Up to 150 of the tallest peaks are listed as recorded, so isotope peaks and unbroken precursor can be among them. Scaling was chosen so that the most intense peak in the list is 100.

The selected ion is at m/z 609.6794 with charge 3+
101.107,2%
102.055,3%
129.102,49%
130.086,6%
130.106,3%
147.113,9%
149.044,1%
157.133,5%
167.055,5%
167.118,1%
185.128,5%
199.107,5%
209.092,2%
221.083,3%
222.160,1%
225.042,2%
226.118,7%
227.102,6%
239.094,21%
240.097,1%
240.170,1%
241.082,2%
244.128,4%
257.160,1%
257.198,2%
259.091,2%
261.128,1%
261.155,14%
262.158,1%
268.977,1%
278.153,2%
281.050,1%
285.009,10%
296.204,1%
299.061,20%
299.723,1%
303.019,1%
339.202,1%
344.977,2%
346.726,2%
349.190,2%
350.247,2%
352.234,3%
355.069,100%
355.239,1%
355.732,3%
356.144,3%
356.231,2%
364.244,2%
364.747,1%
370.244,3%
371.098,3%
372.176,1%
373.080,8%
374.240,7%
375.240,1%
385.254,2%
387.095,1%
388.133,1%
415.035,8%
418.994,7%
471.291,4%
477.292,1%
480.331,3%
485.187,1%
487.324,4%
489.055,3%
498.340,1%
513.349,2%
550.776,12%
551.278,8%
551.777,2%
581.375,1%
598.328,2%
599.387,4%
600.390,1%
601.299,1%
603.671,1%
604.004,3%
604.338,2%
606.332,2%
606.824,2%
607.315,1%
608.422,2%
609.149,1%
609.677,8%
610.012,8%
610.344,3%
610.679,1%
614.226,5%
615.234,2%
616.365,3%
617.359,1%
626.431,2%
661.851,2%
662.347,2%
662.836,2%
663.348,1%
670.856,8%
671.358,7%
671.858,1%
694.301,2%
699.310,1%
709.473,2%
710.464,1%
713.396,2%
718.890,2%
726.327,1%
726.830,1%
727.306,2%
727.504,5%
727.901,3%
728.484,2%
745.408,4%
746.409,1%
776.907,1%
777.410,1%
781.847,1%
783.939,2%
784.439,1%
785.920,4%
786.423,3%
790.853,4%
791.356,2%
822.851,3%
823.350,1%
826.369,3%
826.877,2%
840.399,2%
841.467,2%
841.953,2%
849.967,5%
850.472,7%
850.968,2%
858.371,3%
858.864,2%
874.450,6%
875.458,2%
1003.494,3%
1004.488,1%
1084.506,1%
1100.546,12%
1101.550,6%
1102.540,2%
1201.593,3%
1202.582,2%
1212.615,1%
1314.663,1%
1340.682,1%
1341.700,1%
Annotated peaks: 129.102 b2²⁺; 261.155 y2; 550.776 y9²⁺; 1100.546 y9; 147.113 y1; 670.856 b12²⁺; 609.677 precursor³⁺; 610.012 precursor³⁺ 13C; 551.278 y9²⁺ 13C; 671.358 b12²⁺ 13C; 374.240 y3; 850.472 y15²⁺ 13C; 1101.550 y9 13C; 874.450 y7; 130.086 y1-NH3; 849.967 y15²⁺; 614.226 int. PEEEE; 244.128 y2-NH3; 487.324 y4; 785.920 y14²⁺; 745.408 y6; 355.732 b7-NH3²⁺; 102.055 imm(E); 610.344 precursor³⁺ 13C2; 356.144 int. PEE; 1003.494 y8; 370.244 int. GAKL; 786.423 y14²⁺ 13C; 1201.593 y10; 604.004 precursor-NH3³⁺; 616.365 y5; 709.473 b7-H2O; 875.458 y7 13C; 606.332 b11²⁺; 364.244 b7²⁺; 718.890 b13-NH3²⁺; 513.349 b5; 385.254 b4; 257.198 b2; 604.338 precursor-NH3³⁺ 13C; 662.347 b12-NH3²⁺; 850.968 y15²⁺ 13C2; 101.107 a1; 661.851 b12-H2O²⁺; 356.231 y3-H2O; 626.431 b6; 783.939 b14²⁺; 551.777 y9²⁺ 13C2; 615.234 int. PEEEE 13C; 477.292 b9²⁺; 355.239 b7-H2O²⁺; 257.160 int. KGA; 746.409 y6 13C; 485.187 int. PEEE; 671.858 b12²⁺ 13C2; 262.158 y2 13C; 777.410 y14-H2O²⁺ 13C; 776.907 y14-H2O²⁺; 388.133 int. EEE; 601.299 y10²⁺; 240.170 b2-NH3; 610.679 precursor³⁺ 13C3; 296.204 b3-H2O; 784.439 b14²⁺ 13C; 364.747 b7²⁺ 13C; 372.176 int. EEI; 375.240 y3 13C; 603.671 precursor-H2O³⁺
What it could be:
1. KKGAKLTPEEEEILNK 0.99
Molecular formula: C80H139N21O27
Calculated monoisotopic mass: 1826.0149 Da
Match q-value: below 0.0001
Species: Homo sapiens
Stretches of unproven order: G3-A4

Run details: The sample was sourced from Homo sapiens. Digestion enzyme: trypsin. Spectra were recorded on Orbitrap Exploris 240 using HCD fragmentation.